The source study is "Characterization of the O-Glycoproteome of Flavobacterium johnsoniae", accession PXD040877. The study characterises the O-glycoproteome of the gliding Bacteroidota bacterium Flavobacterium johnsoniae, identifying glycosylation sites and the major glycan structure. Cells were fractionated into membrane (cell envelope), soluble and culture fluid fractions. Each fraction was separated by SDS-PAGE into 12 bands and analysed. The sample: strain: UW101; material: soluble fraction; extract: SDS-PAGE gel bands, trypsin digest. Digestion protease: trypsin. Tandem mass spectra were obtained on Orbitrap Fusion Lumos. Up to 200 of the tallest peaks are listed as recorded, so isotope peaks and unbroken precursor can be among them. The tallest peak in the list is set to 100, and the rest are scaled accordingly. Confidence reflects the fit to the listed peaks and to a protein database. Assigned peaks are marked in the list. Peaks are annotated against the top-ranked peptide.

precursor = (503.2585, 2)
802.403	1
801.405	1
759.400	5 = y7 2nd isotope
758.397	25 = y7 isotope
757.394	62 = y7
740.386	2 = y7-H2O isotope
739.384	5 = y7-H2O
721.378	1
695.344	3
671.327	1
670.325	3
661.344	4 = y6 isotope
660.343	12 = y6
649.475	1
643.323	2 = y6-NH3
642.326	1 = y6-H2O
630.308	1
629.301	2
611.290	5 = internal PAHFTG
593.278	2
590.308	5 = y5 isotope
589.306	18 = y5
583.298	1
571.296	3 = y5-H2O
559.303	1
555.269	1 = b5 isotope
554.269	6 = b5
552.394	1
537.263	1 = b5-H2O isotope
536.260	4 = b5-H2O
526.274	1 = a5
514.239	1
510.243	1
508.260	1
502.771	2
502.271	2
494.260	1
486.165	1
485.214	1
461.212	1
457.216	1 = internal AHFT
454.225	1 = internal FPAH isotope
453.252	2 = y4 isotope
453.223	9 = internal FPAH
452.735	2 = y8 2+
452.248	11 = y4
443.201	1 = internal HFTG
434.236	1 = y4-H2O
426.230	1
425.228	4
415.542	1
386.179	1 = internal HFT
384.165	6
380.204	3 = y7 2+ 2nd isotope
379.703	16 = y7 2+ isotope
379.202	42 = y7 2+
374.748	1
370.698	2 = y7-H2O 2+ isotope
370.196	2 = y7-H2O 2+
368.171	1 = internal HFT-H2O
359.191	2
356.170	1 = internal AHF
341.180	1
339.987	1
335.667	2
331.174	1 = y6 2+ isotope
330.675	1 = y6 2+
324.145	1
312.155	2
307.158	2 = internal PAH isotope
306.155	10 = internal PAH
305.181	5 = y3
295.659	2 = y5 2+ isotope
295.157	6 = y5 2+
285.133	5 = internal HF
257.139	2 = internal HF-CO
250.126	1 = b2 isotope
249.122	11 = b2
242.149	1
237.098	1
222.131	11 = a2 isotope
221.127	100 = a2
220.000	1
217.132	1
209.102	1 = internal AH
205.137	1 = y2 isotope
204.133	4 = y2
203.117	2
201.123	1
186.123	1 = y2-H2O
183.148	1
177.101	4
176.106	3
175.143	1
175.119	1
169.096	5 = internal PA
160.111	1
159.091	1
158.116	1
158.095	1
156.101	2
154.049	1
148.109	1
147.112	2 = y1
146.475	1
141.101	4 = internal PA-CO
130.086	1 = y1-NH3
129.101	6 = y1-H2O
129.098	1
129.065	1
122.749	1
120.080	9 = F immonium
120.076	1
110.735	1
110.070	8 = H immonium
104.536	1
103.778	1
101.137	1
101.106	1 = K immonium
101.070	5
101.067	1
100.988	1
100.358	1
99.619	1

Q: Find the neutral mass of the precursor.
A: The m/z less the proton mass (1.00728), all multiplied by 2, is 1004.502 Da.

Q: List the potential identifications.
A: TFPAHFTGK (prob. 0.99)